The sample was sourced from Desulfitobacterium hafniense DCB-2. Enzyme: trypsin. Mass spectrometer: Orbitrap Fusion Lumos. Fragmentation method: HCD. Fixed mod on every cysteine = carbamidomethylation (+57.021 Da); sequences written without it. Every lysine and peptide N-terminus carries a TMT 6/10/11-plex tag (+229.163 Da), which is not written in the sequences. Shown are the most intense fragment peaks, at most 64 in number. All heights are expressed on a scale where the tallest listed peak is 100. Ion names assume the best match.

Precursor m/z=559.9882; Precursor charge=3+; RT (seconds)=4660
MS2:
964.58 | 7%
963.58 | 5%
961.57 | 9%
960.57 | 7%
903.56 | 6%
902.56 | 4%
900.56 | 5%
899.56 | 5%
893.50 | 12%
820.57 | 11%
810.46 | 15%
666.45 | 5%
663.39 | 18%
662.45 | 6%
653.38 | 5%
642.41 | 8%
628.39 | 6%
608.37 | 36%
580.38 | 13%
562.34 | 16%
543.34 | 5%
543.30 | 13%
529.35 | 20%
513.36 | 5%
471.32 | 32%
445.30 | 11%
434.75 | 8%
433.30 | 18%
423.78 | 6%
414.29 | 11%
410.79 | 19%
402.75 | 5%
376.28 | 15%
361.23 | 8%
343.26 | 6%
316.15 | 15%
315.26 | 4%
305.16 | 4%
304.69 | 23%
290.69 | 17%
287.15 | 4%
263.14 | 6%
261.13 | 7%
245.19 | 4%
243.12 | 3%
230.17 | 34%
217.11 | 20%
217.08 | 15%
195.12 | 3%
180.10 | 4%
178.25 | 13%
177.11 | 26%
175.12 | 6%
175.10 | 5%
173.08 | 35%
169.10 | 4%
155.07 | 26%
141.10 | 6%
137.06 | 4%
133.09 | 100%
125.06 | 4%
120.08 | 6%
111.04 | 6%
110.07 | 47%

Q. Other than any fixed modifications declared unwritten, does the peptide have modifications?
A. Yes, this peptide has oxidation on M6.

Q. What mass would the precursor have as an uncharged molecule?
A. 1676.943 Da. Working: subtract the proton mass 1.00728 from the m/z, then multiply by 3.

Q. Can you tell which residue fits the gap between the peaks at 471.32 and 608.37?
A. It works out to 137.05, which fits histidine (H) (residue mass 137.06).

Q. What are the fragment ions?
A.
ion	m/z
imm. H	110.07
imm. F	120.08
intact tag	230.17
b4++	304.69
a1+	315.26
b1+	343.26
b5++	361.23
y1+	376.28
b2+	414.29
y2+	433.30
b6++	434.75
b3+	471.32
y3+	562.34
a4+	580.38
b4+	608.37
y4+	663.39
y5+	810.46
y6-CH4SO+	893.50

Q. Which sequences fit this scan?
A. IAGHIM[Oxidation]FTEGK
Assignment confidence: 0.99
Close rivals: -

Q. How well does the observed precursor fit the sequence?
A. The calculated value is m/z 559.9848, and the resulting error is +6.1 ppm.

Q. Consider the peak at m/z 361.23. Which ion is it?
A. m/z: 361.23 | Ion: b5++ | Description: the first 5 residues (IAGHI), charge 2+

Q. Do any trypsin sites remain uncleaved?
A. Zero missed sites.